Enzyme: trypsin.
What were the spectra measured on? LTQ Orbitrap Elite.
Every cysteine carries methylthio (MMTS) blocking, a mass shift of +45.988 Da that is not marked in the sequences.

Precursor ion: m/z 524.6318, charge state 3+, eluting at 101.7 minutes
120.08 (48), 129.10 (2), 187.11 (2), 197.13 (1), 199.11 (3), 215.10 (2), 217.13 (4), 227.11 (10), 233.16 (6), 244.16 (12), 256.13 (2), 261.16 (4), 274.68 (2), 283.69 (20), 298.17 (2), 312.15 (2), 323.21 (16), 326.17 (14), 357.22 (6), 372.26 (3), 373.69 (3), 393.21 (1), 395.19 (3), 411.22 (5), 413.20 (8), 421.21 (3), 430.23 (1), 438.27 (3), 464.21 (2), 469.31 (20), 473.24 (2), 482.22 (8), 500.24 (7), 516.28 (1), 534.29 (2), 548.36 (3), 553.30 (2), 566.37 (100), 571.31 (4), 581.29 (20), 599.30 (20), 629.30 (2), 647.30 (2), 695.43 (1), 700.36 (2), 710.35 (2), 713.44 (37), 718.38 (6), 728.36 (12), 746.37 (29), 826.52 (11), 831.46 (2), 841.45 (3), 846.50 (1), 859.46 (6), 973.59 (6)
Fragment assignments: 713.44 y7, 357.22 y7^2, 826.52 y8 +L, 973.59 y9 +F, 599.30 b6, 746.37 b7 +F, 859.46 b8 +L, 129.10 y1-H2O, 187.11 y2-NH3, 312.15 b3-H2O, 413.20 b4-H2O, 581.29 b6-H2O, 728.36 b7-H2O, 841.45 b8-H2O, 571.31 a6, 718.38 a7, 831.46 a8, 197.13 int. PV, 199.11 int. TP, 233.16 int. FL-CO, 261.16 int. FL, 120.08 imm F
Call: SLETPAFLAKNPVGK
ID confidence: 0.60
Neutral mass: 1570.874 Da